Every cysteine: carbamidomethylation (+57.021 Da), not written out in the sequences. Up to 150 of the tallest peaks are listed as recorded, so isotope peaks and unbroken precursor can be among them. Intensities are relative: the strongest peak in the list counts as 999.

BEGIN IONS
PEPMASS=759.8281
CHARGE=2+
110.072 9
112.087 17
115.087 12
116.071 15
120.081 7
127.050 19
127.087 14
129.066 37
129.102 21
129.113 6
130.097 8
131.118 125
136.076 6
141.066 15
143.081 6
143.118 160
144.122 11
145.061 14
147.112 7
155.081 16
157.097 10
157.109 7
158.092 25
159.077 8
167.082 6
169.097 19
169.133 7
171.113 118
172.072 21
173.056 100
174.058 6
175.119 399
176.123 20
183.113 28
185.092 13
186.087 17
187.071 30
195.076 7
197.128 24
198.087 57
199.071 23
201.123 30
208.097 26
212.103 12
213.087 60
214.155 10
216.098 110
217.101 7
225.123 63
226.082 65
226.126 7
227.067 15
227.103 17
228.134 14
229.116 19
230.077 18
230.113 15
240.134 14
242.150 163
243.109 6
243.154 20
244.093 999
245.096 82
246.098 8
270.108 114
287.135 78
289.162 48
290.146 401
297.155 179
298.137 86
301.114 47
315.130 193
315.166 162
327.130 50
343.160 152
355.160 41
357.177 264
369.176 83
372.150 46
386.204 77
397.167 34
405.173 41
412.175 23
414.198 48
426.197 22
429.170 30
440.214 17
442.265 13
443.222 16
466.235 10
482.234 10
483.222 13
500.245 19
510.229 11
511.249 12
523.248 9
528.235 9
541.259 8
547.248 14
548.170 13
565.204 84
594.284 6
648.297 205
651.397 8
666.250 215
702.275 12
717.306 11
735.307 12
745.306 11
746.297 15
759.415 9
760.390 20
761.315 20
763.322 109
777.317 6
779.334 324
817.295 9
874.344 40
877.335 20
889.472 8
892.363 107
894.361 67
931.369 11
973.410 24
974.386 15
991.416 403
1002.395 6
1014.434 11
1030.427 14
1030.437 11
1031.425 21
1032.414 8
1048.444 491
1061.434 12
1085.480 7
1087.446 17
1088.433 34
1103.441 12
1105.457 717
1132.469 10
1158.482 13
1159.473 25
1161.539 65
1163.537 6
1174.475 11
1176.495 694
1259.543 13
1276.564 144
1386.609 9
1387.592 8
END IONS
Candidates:
1. GDAVAGGPDLTCDDR	high
Modifications: only the fixed ones | Monoisotopic mass: 1517.6416 Da | Precursor mass error: +0.0 ppm | Matched intensity: 73% | Observed mass: 1517.642 Da | Order not fixed by the main ion series: G1-D2
Matched peaks:
112.087  immonium R-NH3
127.087  int. GP-CO
129.066  int. AG
129.113  immonium R
143.118  int. AV-CO
144.122  int. AV-CO 13C
145.061  a2
155.081  int. GP
157.109  y1-H2O
158.092  y1-NH3
159.077  int. DA-CO
171.113  int. AV
173.056  b2
174.058  b2 13C
175.119  y1
176.123  y1 13C
185.092  int. PD-CO
186.087  int. AGG
187.071  int. DA
201.123  int. DL-CO
212.103  int. GGP
213.087  int. PD
216.098  a3
217.101  a3 13C
226.082  b3-H2O
228.134  int. VAG
229.116  int. DL
242.150  int. AVA
243.154  int. AVA 13C
244.093  b3
245.096  b3 13C
246.098  b3 13C2
270.108  int. GPD
290.146  y2
315.166  a4
327.130  int. GGPD
343.160  b4
357.177  int. DAVA
386.204  a5
405.173  y3
414.198  b5
510.229  b7-H2O
565.204  y4
666.250  y5
702.275  int. PDLTCD
779.334  y6
877.335  y7-NH3
894.361  y7
973.410  y8-H2O
974.386  y8-NH3
991.416  y8
1030.427  y9-H2O
1048.444  y9
1087.446  y10-H2O
1088.433  y10-NH3
1105.457  y10
1158.482  y11-H2O
1159.473  y11-NH3
1176.495  y11

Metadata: The study's record names Spodoptera frugiperda and Trichoplusia ni. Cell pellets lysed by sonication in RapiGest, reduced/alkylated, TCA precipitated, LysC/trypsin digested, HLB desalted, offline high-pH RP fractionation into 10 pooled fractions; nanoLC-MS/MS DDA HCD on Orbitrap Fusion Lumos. The sample: strain: Sf21; material: cells; extract: tryptic peptides, high pH reversed-phase prefractionated; method: MaxQuant Andromeda peak list, HCD FTMS. Protein cleavage by trypsin. Where isotope peaks gave a fragment's charge, it was converted to its singly charged m/z.